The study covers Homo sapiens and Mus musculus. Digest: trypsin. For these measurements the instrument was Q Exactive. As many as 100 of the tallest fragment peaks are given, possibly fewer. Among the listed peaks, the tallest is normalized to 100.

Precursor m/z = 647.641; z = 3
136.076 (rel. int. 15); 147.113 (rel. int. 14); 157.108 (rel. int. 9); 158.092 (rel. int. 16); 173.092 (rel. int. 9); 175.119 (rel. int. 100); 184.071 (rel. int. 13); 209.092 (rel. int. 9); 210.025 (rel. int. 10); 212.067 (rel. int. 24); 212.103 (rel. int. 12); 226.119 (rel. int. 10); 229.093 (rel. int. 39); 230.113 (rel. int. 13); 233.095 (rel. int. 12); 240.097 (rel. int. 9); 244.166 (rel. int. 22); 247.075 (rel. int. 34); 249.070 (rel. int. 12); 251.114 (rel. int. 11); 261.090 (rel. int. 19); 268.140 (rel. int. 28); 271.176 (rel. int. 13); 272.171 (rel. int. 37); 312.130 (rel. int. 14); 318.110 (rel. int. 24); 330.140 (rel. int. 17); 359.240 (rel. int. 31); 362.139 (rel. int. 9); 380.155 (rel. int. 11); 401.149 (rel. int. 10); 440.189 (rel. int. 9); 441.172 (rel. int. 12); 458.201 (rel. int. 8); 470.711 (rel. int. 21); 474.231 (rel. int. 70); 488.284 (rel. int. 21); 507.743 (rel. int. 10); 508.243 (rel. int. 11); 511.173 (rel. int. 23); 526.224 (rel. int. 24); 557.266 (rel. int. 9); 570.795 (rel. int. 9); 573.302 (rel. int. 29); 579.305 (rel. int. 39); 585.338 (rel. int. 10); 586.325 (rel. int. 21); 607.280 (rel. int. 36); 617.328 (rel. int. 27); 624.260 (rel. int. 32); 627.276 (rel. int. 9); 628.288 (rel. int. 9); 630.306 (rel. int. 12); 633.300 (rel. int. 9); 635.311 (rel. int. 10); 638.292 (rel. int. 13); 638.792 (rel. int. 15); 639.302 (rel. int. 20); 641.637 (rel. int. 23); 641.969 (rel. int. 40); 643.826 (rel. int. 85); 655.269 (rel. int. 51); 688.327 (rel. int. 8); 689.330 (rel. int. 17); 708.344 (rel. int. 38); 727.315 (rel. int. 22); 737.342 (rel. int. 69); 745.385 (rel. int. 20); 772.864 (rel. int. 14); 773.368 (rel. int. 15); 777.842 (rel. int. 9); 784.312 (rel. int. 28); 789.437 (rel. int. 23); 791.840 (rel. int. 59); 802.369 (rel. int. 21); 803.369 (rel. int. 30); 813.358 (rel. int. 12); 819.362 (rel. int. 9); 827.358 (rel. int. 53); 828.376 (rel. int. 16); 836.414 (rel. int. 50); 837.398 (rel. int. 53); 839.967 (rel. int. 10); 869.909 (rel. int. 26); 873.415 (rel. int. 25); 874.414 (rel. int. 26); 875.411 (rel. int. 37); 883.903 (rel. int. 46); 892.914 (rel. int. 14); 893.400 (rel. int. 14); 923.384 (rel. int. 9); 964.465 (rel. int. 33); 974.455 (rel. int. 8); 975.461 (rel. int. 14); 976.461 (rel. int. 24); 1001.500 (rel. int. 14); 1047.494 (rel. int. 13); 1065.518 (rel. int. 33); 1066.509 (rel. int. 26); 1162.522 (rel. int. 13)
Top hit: [Gln->pyro-Glu]-QREEEERQQQEEALR, probability 0.99
Monoisotopic mass: 1939.8984 Da | Matched intensity: 42% | Cleavages seen: 12 of 14 | Order not fixed by the main ion series: Q1-R2
Explained peaks: 157.108 y1-18 | 158.092 y1-17 | 175.119 y1 | 251.114 b2-17 | 268.140 b2 | 271.176 y2-17 | 359.240 y3 | 380.155 b3-17 | 470.711 b7^2+ | 488.284 y4 | 526.224 b4 | 570.795 y9-17^2+ | 579.305 y9^2+ | 617.328 y5 | 627.276 a5 | 635.311 y10-17^2+ | 641.637 precursor-18^3+ | 641.969 precursor-17^3+ | 643.826 y10^2+ | 655.269 b5 | 708.344 y11^2+ | 727.315 b11^2+ | 745.385 y6 | 772.864 y12^2+ | 773.368 y12^2+ M+1 | 784.312 b6 | 791.840 b12^2+ | 827.358 b13^2+ | 828.376 y13-18^2+ | 837.398 y13^2+ | 883.903 b14^2+ | 923.384 b7-17 | 1001.500 y8
Further peaks fit a co-eluting peptide: MDATANDVPSDR, charge 2, m/z 646.28; its peaks: 247.075 b2 | 318.110 b3 | 474.231 y4 | 573.302 y5 | 688.327 y6 | 802.369 y7 | 974.455 y9